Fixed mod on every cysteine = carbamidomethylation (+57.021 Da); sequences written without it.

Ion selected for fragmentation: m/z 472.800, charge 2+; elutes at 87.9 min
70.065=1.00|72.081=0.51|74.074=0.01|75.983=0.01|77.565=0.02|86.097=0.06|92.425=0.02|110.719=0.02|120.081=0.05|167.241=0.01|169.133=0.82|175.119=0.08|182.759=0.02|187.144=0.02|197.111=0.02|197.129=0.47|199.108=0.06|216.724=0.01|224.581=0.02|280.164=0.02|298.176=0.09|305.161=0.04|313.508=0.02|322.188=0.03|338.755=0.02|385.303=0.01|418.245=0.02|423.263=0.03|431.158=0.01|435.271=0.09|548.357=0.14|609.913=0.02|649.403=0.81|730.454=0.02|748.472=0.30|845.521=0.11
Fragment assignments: y1 at 175.12, y2 at 322.19, y3 at 435.27, y4 at 548.36, y5 at 649.40, y6 at 748.47, y7 at 845.52, y7 2+ at 423.26, b2 at 197.13, y2-NH3 at 305.16, y3-NH3 at 418.25, y6-H2O at 730.45, a2 at 169.13, internal PVT-H2O at 280.16, internal PVT at 298.18, imm. P at 70.07, imm. V at 72.08, imm. L/I at 86.10, imm. F at 120.08
Sequence: VPVTILFR
Conf.: very high, 99%
PTMs: none; Calculated mass: 943.5855 Da; Cleavages seen: 7 of 7; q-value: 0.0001; Residues the ladder does not order: none

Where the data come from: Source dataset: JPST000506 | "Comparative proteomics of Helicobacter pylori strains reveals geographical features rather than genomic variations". Sample conditions: organism: Helicobacter pylori. Protease used: trypsin.